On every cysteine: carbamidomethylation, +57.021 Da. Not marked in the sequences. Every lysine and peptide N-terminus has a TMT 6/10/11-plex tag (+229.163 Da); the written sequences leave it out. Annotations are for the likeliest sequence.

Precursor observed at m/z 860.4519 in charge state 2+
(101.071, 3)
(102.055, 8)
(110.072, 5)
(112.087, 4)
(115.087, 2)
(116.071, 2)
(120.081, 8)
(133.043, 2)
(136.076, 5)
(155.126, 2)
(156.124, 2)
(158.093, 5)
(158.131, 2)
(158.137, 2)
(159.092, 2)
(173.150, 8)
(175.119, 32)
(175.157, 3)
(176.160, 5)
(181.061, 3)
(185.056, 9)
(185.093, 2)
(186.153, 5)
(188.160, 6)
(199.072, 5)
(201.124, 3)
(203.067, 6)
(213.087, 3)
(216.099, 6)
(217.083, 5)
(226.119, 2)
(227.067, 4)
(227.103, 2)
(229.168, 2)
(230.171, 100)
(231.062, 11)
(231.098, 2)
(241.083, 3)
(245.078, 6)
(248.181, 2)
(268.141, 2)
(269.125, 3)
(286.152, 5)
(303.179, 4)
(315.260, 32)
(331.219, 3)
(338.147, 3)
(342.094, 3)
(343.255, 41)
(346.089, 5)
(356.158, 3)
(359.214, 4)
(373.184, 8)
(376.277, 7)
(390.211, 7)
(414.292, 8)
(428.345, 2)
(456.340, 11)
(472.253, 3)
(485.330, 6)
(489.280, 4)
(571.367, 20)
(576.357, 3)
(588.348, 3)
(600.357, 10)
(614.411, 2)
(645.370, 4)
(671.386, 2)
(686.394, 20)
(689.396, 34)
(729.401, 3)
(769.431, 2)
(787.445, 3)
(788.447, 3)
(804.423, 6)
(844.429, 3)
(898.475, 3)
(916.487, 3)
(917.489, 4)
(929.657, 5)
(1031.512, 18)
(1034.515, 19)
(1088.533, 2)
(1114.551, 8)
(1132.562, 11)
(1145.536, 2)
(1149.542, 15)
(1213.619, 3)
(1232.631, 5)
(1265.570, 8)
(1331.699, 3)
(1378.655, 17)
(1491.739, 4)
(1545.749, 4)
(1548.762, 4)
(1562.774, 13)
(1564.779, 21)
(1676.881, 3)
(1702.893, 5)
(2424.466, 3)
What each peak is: 175.119 -> y1, 303.179 -> y2, 390.211 -> y3, 489.280 -> y4, 588.348 -> y5, 689.396 -> y6, 804.423 -> y7, 1034.515 -> y9, 1149.542 -> y10, 343.255 -> b1, 456.340 -> b2, 571.367 -> b3, 686.394 -> b4, 787.445 -> b5, 916.487 -> b6, 1031.512 -> b7, 1132.562 -> b8, 158.093 -> y1-NH3, 286.152 -> y2-NH3, 373.184 -> y3-NH3, 472.253 -> y4-NH3, 671.386 -> y6-H2O, 769.431 -> b5-H2O, 898.475 -> b6-H2O, 1114.551 -> b8-H2O, 1213.619 -> b9-H2O, 315.260 -> a1, 428.345 -> a2, 199.072 -> int DT-H2O, 201.124 -> int TV, 203.067 -> int DD-CO, 213.087 -> int TE-H2O, 216.099 -> int SQ, 217.083 -> int DT, 227.067 -> int ED-H2O, 231.062 -> int DD, 231.098 -> int TE, 245.078 -> int ED, 101.071 -> Imm-Q, 102.055 -> Imm-E, 112.087 -> Imm-R-NH3, 230.171 -> intact tag
Candidates, best first:
1. ILDDTEDTVVSQR 99%
Mods: only the fixed ones
Chemical formula: C69[13C]4H123N18[15N]O28
Calculated mass: 1718.8889 Da
Precursor mass error: +0.2 ppm
Matched intensity: 65%
Backbone bonds with an ion: 12 of 12
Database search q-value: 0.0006
Source protein: RNA-binding protein 34 (RBM34, P42696)
Position in protein: 157-169
Taxon: Homo sapiens
Residues whose order the peaks leave open: none

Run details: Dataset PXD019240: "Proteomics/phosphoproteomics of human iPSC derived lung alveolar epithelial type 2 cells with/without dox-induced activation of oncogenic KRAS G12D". Derived from Homo sapiens. Conditions of this sample: strain: iPSC line with NKX2-1 GFP and SFTPC tdTomato reporters; material: iPSC-derived alveolar epithelial type 2 cells; genotype: doxycycline-inducible KRAS G12D in AAVS1; extract: whole proteome; tmt mix: doxycycline vs vehicle. Cleaved with trypsin. Recorded on Q Exactive HF-X. Fragments with a clear isotope pattern were recalculated as singly charged ions.